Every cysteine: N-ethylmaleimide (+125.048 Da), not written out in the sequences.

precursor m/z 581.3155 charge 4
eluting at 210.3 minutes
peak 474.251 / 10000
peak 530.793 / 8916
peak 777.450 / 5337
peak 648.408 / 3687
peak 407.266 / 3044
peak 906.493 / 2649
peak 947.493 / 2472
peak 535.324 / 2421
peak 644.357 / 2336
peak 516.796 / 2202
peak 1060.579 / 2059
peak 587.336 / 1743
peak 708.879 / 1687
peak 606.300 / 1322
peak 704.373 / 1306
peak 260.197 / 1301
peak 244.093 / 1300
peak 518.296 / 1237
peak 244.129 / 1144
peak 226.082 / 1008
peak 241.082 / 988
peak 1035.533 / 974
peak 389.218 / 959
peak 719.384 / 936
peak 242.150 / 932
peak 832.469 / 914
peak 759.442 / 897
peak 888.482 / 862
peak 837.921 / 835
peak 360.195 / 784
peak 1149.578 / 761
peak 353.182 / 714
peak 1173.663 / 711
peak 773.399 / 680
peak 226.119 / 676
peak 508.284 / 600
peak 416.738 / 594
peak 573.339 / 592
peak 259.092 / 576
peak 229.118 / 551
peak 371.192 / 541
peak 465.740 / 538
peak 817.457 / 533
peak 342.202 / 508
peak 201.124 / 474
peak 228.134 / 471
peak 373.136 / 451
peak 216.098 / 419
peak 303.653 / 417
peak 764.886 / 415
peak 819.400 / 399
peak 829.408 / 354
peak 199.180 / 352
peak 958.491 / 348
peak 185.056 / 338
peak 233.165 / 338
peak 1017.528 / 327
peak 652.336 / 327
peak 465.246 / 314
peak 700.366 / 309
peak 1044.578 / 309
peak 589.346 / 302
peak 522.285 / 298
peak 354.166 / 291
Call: KDPQHIIDIINEEELQFLK [confident]
Modified residues: none; Monoisotopic mass: 2321.2267 Da; Mass error: +2.7 ppm; Backbone bonds with an ion: 14 of 18
Labelled peaks:
peak 474.251 / 10000 <b8 2+>
peak 530.793 / 8916 <b9 2+>
peak 777.450 / 5337 <y6>
peak 648.408 / 3687 <y5>
peak 407.266 / 3044 <y3>
peak 906.493 / 2649 <y7>
peak 947.493 / 2472 <b8>
peak 535.324 / 2421 <y4>
peak 644.357 / 2336 <b11 2+>
peak 516.796 / 2202 <?>
peak 1060.579 / 2059 <b9>
peak 587.336 / 1743 <b10 2+>
peak 708.879 / 1687 <b12 2+>
peak 606.300 / 1322 <b5>
peak 704.373 / 1306 <PQHIID internal>
peak 260.197 / 1301 <y2>
peak 244.093 / 1300 <NE internal>
peak 518.296 / 1237 <y4-NH3>
peak 244.129 / 1144 <b2>
peak 226.082 / 1008 <NE-H2O internal>
peak 241.082 / 988 <EE-H2O internal>
peak 1035.533 / 974 <y8>
peak 389.218 / 959 <LQF internal>
peak 719.384 / 936 <b6>
peak 242.150 / 932 <LQ internal>
peak 832.469 / 914 <b7>
peak 759.442 / 897 <y6-H2O>
peak 888.482 / 862 <y7-H2O>
peak 837.921 / 835 <b14 2+>
peak 360.195 / 784 <b6 2+>
peak 1149.578 / 761 <y9>
peak 353.182 / 714 <ELQ-H2O internal>
peak 1173.663 / 711 <b10>
peak 773.399 / 680 <b13 2+>
peak 226.119 / 676 <b2-H2O>
peak 508.284 / 600 <?>
peak 416.738 / 594 <b7 2+>
peak 573.339 / 592 <?>
peak 259.092 / 576 <EE internal>
peak 229.118 / 551 <ID internal>
peak 371.192 / 541 <ELQ internal>
peak 465.740 / 538 <b8-NH3 2+>
peak 817.457 / 533 <?>
peak 342.202 / 508 <IID internal>
peak 201.124 / 474 <ID-CO internal>
peak 228.134 / 471 <IN internal>
peak 373.136 / 451 <NEE internal>
peak 216.098 / 419 <NE-CO internal>
peak 303.653 / 417 <b5 2+>
peak 764.886 / 415 <b13-NH3 2+>
peak 819.400 / 399 <?>
peak 829.408 / 354 <b14-NH3 2+>
peak 199.180 / 352 <?>
peak 958.491 / 348 <b16 2+>
peak 185.056 / 338 <?>
peak 233.165 / 338 <?>
peak 1017.528 / 327 <y8-H2O>
peak 652.336 / 327 <?>
peak 465.246 / 314 <b8-H2O 2+>
peak 700.366 / 309 <b12-NH3 2+>
peak 1044.578 / 309 <?>
peak 589.346 / 302 <PQHII internal>
peak 522.285 / 298 <b9-NH3 2+>
peak 354.166 / 291 <?>

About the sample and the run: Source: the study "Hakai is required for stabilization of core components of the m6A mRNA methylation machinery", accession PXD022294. The sample was taken from Drosophila melanogaster. Recorded for this sample: strain: S2R+; material: cells; genotype: control knockdown (lacZ dsRNA). For digestion, trypsin was used. The instrument in this experiment was Q Exactive Plus; ions were fragmented by HCD.